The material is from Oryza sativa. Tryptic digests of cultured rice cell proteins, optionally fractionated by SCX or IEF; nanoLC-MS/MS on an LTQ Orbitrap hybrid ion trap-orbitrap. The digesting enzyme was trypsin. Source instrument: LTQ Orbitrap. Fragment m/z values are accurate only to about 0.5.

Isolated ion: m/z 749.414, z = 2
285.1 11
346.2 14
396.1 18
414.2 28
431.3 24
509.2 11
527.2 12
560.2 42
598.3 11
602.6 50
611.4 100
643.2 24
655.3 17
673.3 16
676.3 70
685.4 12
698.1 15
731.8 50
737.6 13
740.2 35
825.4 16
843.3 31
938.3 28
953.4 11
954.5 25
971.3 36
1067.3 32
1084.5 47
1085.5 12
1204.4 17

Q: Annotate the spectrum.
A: y3 at 431.3, y4 at 560.2, y5 at 673.3, y7 at 843.3, y8 at 971.3, y9 at 1084.5, y10 2+ at 611.4, b3 at 414.2, b4 at 527.2, b5 at 655.3, b7 at 825.4, b8 at 938.3, b9 at 1067.3, b10 at 1204.4, b11 2+ at 676.3, y8-H2O at 953.4, y8-NH3 at 954.5, b3-H2O at 396.1, b4-H2O at 509.2, b10 2+ or y10-H2O 2+ at 602.6, precursor-H2O 2+ at 740.2, y9 isotope at 1085.5

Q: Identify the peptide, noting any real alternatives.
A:
1. LYHLQVALEHFK (very strong, 99%)

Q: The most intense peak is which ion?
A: The ion y10 2+ gives the peak at m/z 611.4; it corresponds to the last 10 residues (HLQVALEHFK), charge 2+.

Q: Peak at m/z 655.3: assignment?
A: m/z 655.3 is due to b5, that is, the first 5 residues (LYHLQ), charge 1+.

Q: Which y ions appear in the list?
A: y3, y4, y5, y7, y8, y9 and y10.

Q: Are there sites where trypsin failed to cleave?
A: The peptide contains none.